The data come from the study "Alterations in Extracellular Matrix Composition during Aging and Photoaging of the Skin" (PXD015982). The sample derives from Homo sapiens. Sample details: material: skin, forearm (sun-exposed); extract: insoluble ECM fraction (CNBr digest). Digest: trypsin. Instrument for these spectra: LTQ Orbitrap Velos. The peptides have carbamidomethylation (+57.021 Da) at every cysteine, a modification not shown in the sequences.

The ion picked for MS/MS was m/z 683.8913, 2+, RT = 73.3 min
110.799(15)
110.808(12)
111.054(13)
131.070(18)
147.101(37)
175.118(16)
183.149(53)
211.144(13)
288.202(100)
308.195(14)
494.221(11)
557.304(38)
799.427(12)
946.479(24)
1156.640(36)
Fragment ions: 175.12 (y1); 288.20 (y2); 557.30 (y5); 799.43 (y7); 1156.64 (y10); 211.14 (b2); 308.20 (b3); 183.15 (a2)
Matches:
1. LPPLFLEPGDLR (99%)
Chemical formula: C65H103N15O17 | Calculated mass: 1365.7656 Da | Precursor mass error: +1.8 ppm | Bond coverage: 6 of 11 | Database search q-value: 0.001 | Neutral mass: 1365.768 Da | Cleavage: one end was not made by the enzyme